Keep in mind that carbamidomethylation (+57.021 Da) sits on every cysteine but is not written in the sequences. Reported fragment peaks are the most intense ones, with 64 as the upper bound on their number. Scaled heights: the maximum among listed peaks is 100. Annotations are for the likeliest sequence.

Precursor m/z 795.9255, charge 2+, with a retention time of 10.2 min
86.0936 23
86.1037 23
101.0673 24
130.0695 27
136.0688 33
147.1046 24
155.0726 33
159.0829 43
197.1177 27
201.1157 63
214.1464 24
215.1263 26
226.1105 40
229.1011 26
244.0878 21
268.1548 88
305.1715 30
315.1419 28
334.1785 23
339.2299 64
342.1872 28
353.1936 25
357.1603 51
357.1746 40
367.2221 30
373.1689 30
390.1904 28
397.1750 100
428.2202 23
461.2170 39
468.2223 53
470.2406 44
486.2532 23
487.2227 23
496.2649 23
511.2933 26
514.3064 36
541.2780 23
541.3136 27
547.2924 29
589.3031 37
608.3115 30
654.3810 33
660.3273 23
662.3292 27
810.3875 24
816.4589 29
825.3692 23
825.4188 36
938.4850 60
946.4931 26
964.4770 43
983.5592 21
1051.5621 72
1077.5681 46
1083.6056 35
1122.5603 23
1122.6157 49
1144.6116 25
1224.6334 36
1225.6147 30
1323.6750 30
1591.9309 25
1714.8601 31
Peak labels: 373.1689 -> y3-NH3, 514.3064 -> b5, 608.3115 -> y5, 964.4770 -> y8, 983.5592 -> b9, 1077.5681 -> y9, 1224.6334 -> y10
Candidates:
  PGLVFIENIFANEK [likely, 80%]
Measured neutral mass: 1589.836 Da

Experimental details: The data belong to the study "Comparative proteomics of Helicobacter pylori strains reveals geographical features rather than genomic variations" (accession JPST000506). Experimental condition: organism: Helicobacter pylori. Proteins were digested with trypsin.